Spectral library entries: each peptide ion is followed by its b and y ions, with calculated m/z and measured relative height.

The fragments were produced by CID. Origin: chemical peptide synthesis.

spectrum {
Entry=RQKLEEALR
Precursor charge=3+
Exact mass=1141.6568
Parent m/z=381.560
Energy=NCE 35
| n | m/z | Rel. Int. | ion |
| :--- | :--- | :--- | :--- |
| 1 | 175.119 | 21 | y1 |
| 2 | 180.124 | 1 | y3(2+) |
| 3 | 207.135 | 3 | b3(2+) |
| 4 | 244.645 | 1 | y4(2+) |
| 5 | 263.677 | 45 | b4(2+) |
| 6 | 285.167 | 18 | b2 |
| 7 | 288.203 | 19 | y2 |
| 8 | 309.166 | 1 | y5(2+) |
| 9 | 328.198 | 21 | b5(2+) |
| 10 | 359.240 | 58 | y3 |
| 11 | 365.708 | 12 | y6(2+) |
| 12 | 392.719 | 4 | b6(2+) |
| 13 | 413.262 | 57 | b3 |
| 14 | 428.238 | 3 | b7(2+) |
| 15 | 429.756 | 5 | y7(2+) |
| 16 | 484.780 | 13 | b8(2+) |
| 17 | 488.283 | 100 | y4 |
| 18 | 493.785 | 10 | y8(2+) |
| 19 | 526.346 | 13 | b4 |
| 20 | 617.325 | 64 | y5 |
| 21 | 655.389 | 2 | b5 |
| 22 | 730.409 | 8 | y6 |
| 23 | 858.504 | 3 | y7 |
}

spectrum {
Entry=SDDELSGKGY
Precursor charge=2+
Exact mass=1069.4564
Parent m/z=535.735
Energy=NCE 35
| n | m/z | Rel. Int. | ion |
| :--- | :--- | :--- | :--- |
| 1 | 182.081 | 15 | y1 |
| 2 | 203.066 | 9 | b2 |
| 3 | 239.103 | 23 | y2 |
| 4 | 312.671 | 1 | y6(2+) |
| 5 | 318.093 | 14 | b3 |
| 6 | 367.198 | 7 | y3 |
| 7 | 424.219 | 48 | y4 |
| 8 | 434.706 | 4 | y8(2+) |
| 9 | 445.199 | 12 | b9(2+) |
| 10 | 447.136 | 28 | b4 |
| 11 | 492.219 | 2 | y9(2+) |
| 12 | 511.251 | 100 | y5 |
| 13 | 560.220 | 33 | b5 |
| 14 | 624.335 | 48 | y6 |
| 15 | 647.252 | 22 | b6 |
| 16 | 704.273 | 5 | b7 |
| 17 | 753.378 | 13 | y7 |
| 18 | 832.368 | 34 | b8 |
| 19 | 868.405 | 27 | y8 |
| 20 | 889.390 | 30 | b9 |
}

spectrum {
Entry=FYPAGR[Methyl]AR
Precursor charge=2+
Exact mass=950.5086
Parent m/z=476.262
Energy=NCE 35
| n | m/z | Rel. Int. | ion |
| :--- | :--- | :--- | :--- |
| 1 | 175.119 | 3 | y1 |
| 2 | 246.156 | 2 | y2 |
| 3 | 311.139 | 6 | b2 |
| 4 | 321.196 | 100 | y6(2+) |
| 5 | 389.206 | 8 | b7(2+) |
| 6 | 402.727 | 12 | y7(2+) |
| 7 | 544.331 | 4 | y5 |
| 8 | 641.384 | 33 | y6 |
| 9 | 777.404 | 7 | b7 |
}

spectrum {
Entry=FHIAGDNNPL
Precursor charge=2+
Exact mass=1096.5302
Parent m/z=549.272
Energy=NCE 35
| n | m/z | Rel. Int. | ion |
| :--- | :--- | :--- | :--- |
| 1 | 229.155 | 75 | y2 |
| 2 | 285.135 | 5 | b2 |
| 3 | 343.198 | 5 | y3 |
| 4 | 398.219 | 8 | b3 |
| 5 | 435.199 | 7 | b8(2+) |
| 6 | 457.241 | 3 | y4 |
| 7 | 469.256 | 11 | b4 |
| 8 | 475.738 | 33 | y9(2+) |
| 9 | 483.725 | 35 | b9(2+) |
| 10 | 526.277 | 16 | b5 |
| 11 | 572.267 | 1 | y5 |
| 12 | 629.289 | 6 | y6 |
| 13 | 641.304 | 5 | b6 |
| 14 | 700.326 | 6 | y7 |
| 15 | 755.347 | 8 | b7 |
| 16 | 813.410 | 3 | y8 |
| 17 | 869.390 | 100 | b8 |
}

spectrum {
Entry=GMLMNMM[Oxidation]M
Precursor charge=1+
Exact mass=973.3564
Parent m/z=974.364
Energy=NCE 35
| n | m/z | Rel. Int. | ion |
| :--- | :--- | :--- | :--- |
| 1 | 297.094 | 10 | y2 |
| 2 | 302.153 | 1 | b3 |
| 3 | 428.134 | 40 | y3 |
| 4 | 433.194 | 4 | b4 |
| 5 | 542.177 | 49 | y4 |
| 6 | 547.237 | 15 | b5 |
| 7 | 673.218 | 63 | y5 |
| 8 | 678.277 | 66 | b6 |
| 9 | 786.302 | 74 | y6 |
| 10 | 825.313 | 100 | b7 |
| 11 | 917.342 | 3 | y7 |
}

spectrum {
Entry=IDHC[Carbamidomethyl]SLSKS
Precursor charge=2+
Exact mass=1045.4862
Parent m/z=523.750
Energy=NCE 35
| n | m/z | Rel. Int. | ion |
| :--- | :--- | :--- | :--- |
| 1 | 229.118 | 6 | b2 |
| 2 | 234.145 | 4 | y2 |
| 3 | 321.177 | 6 | y3 |
| 4 | 366.177 | 8 | b3 |
| 5 | 409.695 | 76 | y7(2+) |
| 6 | 434.261 | 3 | y4 |
| 7 | 467.208 | 22 | y8(2+) |
| 8 | 471.229 | 100 | b8(2+) |
| 9 | 613.240 | 4 | b5 |
| 10 | 681.324 | 16 | y6 |
| 11 | 726.324 | 16 | b6 |
| 12 | 813.356 | 23 | b7 |
| 13 | 818.383 | 9 | y7 |
| 14 | 933.409 | 3 | y8 |
| 15 | 941.451 | 2 | b8 |
}